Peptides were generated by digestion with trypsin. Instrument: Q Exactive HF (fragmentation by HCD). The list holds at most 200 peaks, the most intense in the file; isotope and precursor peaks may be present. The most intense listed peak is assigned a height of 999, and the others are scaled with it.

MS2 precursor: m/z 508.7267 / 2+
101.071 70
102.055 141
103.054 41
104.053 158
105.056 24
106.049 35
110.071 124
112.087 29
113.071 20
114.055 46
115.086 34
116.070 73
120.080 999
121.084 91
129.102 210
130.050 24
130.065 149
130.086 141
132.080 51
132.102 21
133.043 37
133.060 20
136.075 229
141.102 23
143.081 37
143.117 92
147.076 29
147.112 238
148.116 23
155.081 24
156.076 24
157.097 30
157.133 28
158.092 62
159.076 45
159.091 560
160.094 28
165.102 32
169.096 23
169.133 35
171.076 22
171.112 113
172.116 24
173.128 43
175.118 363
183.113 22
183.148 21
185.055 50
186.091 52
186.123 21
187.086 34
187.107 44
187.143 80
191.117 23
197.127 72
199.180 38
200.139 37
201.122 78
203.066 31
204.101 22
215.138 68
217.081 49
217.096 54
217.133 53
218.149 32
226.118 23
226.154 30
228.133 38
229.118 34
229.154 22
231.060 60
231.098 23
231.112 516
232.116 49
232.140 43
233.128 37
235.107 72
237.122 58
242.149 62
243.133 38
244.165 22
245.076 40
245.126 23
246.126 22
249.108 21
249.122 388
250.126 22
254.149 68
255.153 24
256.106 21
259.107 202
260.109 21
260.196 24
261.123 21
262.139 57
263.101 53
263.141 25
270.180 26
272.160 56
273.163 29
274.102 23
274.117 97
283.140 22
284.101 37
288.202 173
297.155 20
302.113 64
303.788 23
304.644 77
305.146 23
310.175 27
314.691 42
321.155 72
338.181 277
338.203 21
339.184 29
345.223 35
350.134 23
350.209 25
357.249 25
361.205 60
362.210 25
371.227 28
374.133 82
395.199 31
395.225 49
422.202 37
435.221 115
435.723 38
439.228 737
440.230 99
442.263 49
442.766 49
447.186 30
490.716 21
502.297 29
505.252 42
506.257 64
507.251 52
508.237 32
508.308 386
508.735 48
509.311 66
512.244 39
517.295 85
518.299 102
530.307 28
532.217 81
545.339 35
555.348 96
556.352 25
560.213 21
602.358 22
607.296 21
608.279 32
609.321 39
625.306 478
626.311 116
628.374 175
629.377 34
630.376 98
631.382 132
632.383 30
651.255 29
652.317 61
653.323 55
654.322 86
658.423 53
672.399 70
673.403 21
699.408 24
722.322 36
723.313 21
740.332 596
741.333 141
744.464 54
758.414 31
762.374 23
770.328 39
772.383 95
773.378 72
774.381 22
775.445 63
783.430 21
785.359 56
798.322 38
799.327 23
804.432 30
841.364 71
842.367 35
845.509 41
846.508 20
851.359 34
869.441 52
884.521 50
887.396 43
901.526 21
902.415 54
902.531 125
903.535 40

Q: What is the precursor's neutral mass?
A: From (m/z − 1.00728) × 2 we get 1015.439 Da.

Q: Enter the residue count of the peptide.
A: 7 residues long.

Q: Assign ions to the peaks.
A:
175.118 → y1
338.181 → y2
439.228 → y3
625.306 → y4
740.332 → y5
887.396 → y6
158.092 → y1-NH3
321.155 → y2-NH3
422.202 → y3-NH3
607.296 → y4-H2O
608.279 → y4-NH3
304.644 → y4-NH3++
722.322 → y5-H2O
259.107 → b2-H2O
374.133 → b3-H2O
560.213 → b4-H2O
102.055 → a1
249.122 → a2
235.107 → internal FD-CO
263.101 → internal FD
274.117 → internal DW-CO
302.113 → internal DW
112.087 → Imm-R-NH3
120.080 → Imm-F
136.075 → Imm-Y
159.091 → Imm-W
121.084 → Imm-F isotope
160.094 → Imm-W isotope
250.126 → a2 isotope
260.109 → b2-H2O isotope
305.146 → y4-NH3++ isotope
339.184 → y2 isotope
440.230 → y3 isotope
626.311 → y4 isotope
741.333 → y5 isotope

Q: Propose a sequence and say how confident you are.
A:
  EFDWTYR: 99%

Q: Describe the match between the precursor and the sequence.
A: From the calculated m/z, 508.7272, an error of -1.1 ppm follows.

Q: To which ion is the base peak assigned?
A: m/z 120.080 corresponds to Imm-F, i.e. the immonium ion of phenylalanine.

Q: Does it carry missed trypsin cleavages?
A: None were missed.

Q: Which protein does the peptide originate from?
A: Uncharacterized protein LOC116299648 (LOC116299648, A0A6P8IDF1, Actinia tenebrosa), residues 143 to 149.